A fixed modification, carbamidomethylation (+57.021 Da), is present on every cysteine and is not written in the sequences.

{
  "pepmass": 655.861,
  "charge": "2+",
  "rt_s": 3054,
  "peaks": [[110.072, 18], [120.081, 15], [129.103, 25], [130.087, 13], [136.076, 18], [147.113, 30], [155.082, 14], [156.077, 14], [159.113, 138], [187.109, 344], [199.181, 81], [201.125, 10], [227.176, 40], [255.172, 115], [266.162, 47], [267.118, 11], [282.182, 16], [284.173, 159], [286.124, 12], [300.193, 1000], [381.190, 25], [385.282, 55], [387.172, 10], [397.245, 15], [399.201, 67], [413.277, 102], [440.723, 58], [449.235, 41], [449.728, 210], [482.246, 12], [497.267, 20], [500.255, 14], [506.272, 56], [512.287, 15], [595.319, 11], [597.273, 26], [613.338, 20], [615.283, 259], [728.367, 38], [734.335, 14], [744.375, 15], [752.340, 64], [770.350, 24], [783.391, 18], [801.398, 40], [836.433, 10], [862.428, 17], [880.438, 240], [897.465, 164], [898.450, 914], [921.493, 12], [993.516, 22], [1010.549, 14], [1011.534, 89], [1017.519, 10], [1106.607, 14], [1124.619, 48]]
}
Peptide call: SVIIPGMTLN[Deamidated]HK - 99%
Formula: C58H99N15O17S | Matched intensity: 87% | From protein: Tubby-related protein 3 (TULP3, O75386) | Protein positions: 322-333 | Neutral mass: 1309.707 Da | Order not fixed by the main ion series: S1-V2
What each peak is:
- imm(H), 110.072
- y1-H2O, 129.103
- y1-NH3, 130.087
- y1, 147.113
- int(PG), 155.082
- a2, 159.113
- b2, 187.109
- int(II-CO), 199.181
- int(II), 227.176
- y2-H2O, 266.162
- b3-H2O, 282.182
- y2, 284.173
- int(PGM), 286.124
- b3, 300.193
- y3-H2O, 381.190
- a4, 385.282
- int(PGMT), 387.172
- y3, 399.201
- b4, 413.277
- y8-H2O++, 440.723
- y8++, 449.728
- y9-H2O++, 497.267
- int(PGMTL), 500.255
- y9++, 506.272
- y4, 512.287
- y5-H2O, 595.319
- y5, 613.338
- int(PGMTLN[Deamidated]), 615.283
- y6, 744.375
- y7-H2O, 783.391
- y7, 801.398
- y8-H2O, 880.438
- y8, 898.450
- y9-H2O, 993.516
- y9, 1011.534
- y10-H2O, 1106.607
- y10, 1124.619

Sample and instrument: The biological material was derived from Homo sapiens. Fragmentation | HCD.